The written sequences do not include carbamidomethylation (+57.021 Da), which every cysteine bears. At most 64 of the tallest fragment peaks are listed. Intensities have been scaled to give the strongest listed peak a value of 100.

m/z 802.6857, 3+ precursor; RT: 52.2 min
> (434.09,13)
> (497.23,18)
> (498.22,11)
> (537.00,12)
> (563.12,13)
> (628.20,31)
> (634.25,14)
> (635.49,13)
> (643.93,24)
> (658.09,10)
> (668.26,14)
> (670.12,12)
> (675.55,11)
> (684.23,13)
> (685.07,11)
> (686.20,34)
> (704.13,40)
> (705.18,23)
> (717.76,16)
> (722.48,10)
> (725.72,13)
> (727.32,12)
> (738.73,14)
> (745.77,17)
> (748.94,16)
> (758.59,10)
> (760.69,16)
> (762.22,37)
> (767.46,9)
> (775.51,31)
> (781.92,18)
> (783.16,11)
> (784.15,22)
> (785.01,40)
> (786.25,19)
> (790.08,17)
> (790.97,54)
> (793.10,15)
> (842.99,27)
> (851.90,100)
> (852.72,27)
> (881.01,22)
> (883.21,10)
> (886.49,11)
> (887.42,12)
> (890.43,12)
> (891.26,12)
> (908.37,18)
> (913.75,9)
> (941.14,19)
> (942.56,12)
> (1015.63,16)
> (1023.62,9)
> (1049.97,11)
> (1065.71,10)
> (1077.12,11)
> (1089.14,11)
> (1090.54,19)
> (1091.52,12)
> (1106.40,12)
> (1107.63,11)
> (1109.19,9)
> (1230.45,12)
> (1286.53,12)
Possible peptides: {"SEEASSLPN(+0.98)GDVAGEAEGAAEGTEK": 0.85, "anything else": 0.15}
Share of listed intensity explained: 27%
Neutral mass: 2405.035 Da
Interpreted peaks:
> (434.09,13) [y4]
> (497.23,18) [unassigned]
> (498.22,11) [unassigned]
> (537.00,12) [unassigned]
> (563.12,13) [y5]
> (628.20,31) [unassigned]
> (634.25,14) [y6]
> (635.49,13) [unassigned]
> (643.93,24) [unassigned]
> (658.09,10) [b14++]
> (668.26,14) [unassigned]
> (670.12,12) [unassigned]
> (675.55,11) [unassigned]
> (684.23,13) [unassigned]
> (685.07,11) [unassigned]
> (686.20,34) [b7-H2O]
> (704.13,40) [b7]
> (705.18,23) [unassigned]
> (717.76,16) [unassigned]
> (722.48,10) [unassigned]
> (725.72,13) [unassigned]
> (727.32,12) [unassigned]
> (738.73,14) [unassigned]
> (745.77,17) [y16++]
> (748.94,16) [unassigned]
> (758.59,10) [unassigned]
> (760.69,16) [unassigned]
> (762.22,37) [y8]
> (767.46,9) [unassigned]
> (775.51,31) [unassigned]
> (781.92,18) [unassigned]
> (783.16,11) [unassigned]
> (784.15,22) [unassigned]
> (785.01,40) [unassigned]
> (786.25,19) [unassigned]
> (790.08,17) [unassigned]
> (790.97,54) [unassigned]
> (793.10,15) [unassigned]
> (842.99,27) [unassigned]
> (851.90,100) [y18++]
> (852.72,27) [unassigned]
> (881.01,22) [unassigned]
> (883.21,10) [unassigned]
> (886.49,11) [unassigned]
> (887.42,12) [unassigned]
> (890.43,12) [unassigned]
> (891.26,12) [unassigned]
> (908.37,18) [y19++]
> (913.75,9) [unassigned]
> (941.14,19) [unassigned]
> (942.56,12) [unassigned]
> (1015.63,16) [b22++]
> (1023.62,9) [unassigned]
> (1049.97,11) [unassigned]
> (1065.71,10) [unassigned]
> (1077.12,11) [unassigned]
> (1089.14,11) [unassigned]
> (1090.54,19) [unassigned]
> (1091.52,12) [unassigned]
> (1106.40,12) [unassigned]
> (1107.63,11) [unassigned]
> (1109.19,9) [unassigned]
> (1230.45,12) [unassigned]
> (1286.53,12) [unassigned]

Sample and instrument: For digestion, trypsin was used. Fragmentation mode: CID. Expect fragment mass errors of up to 0.5 m/z.